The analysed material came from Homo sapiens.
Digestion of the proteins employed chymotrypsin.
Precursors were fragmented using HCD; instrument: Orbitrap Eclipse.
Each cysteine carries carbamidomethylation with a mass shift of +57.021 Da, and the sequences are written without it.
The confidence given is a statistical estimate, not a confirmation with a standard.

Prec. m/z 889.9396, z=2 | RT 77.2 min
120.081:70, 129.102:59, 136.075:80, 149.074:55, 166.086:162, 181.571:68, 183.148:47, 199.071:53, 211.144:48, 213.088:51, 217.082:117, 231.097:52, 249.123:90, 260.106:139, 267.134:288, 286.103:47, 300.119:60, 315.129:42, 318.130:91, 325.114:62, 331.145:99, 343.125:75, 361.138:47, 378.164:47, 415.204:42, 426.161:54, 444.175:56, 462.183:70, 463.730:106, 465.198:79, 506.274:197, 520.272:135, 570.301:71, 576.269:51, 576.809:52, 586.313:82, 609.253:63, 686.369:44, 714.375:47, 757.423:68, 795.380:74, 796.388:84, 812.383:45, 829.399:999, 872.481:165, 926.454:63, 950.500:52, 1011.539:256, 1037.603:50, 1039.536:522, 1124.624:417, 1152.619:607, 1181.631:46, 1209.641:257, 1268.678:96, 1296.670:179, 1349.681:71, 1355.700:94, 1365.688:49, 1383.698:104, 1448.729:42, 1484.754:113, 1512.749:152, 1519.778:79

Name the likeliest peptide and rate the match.
MQAVRQDPLLGSSETF - very strong

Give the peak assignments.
{"829.40": "b7", "1152.62": "b10", "1039.54": "b9", "1124.62": "a10", "267.13": "y2", "1209.64": "b11", "1011.54": "a9", "1296.67": "b12", "166.09": "y1", "1512.75": "b14", "260.11": "b2", "520.27": "b9 2+", "217.08": "int. SE", "1484.75": "a14", "463.73": "b8 2+", "1383.70": "b13", "331.15": "b3", "1268.68": "a12", "318.13": "int. SET", "249.12": "y2-H2O", "586.31": "b5", "1519.78": "y14", "465.20": "y4-H2O", "1349.68": "y12", "120.08": "F immonium", "609.25": "y6-H2O", "926.45": "b8", "300.12": "int. SET-H2O", "199.07": "int. SE-H2O", "231.10": "int. ET", "576.81": "b10 2+", "213.09": "int. DP", "1365.69": "b13-H2O", "211.14": "int. PL", "714.38": "b6", "361.14": "int. GSSE", "378.16": "y3-H2O", "183.15": "int. PL-CO", "1448.73": "y13"}